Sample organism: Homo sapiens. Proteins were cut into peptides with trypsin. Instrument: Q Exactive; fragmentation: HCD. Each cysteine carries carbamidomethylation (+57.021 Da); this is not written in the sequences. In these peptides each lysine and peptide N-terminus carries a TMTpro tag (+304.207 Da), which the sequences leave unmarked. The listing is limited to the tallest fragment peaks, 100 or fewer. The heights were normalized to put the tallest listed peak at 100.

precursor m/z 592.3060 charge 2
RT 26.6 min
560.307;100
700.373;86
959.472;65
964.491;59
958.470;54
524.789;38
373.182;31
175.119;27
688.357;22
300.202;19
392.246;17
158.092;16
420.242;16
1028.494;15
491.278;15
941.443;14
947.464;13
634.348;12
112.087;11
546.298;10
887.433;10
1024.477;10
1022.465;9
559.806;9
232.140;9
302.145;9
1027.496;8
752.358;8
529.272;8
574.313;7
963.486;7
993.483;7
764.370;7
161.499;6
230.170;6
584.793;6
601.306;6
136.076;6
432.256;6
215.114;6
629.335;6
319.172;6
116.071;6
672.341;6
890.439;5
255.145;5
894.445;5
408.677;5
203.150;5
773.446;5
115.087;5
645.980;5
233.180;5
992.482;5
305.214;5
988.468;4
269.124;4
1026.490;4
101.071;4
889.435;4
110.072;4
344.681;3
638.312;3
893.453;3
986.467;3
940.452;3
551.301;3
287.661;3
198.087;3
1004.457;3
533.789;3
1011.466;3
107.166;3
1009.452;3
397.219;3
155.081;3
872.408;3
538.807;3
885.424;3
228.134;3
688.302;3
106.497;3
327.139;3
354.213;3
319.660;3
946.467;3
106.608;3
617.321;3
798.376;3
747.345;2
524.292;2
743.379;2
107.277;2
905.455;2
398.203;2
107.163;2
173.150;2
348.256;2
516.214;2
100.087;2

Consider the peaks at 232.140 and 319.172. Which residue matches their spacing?
The gap comes to 87.032. The residue that fits is serine (S), residue mass 87.032.

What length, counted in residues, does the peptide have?
8 amino acid residues.

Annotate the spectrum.
112.087 = R-NH3 immonium | 158.092 = y1-NH3 | 175.119 = y1 | 215.114 = y2-NH3 | 232.140 = y2 | 302.145 = y3-NH3 | 305.214 = intact tag | 319.172 = y3 | 392.246 = a1 | 420.242 = b1 | 432.256 = y4 | 491.278 = b2 | 529.272 = y5-NH3 | 546.298 = y5 | 560.307 = precursor-CH4SO^2 | 574.313 = b3-CH4SO | 629.335 = y6-CH4SO | 638.312 = b3 | 688.357 = b4-CH4SO | 700.373 = y7-CH4SO | 747.345 = y7-NH3 | 752.358 = b4 | 764.370 = y7

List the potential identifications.
DAM[Oxidation]NLSGR
Probability: 0.99
Runners-up: none close

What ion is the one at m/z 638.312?
The ion b3 gives the peak at m/z 638.312; it corresponds to the first 3 residues (DAM), charge 1+.

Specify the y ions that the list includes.
y1, y2, y3, y4, y5 and y7.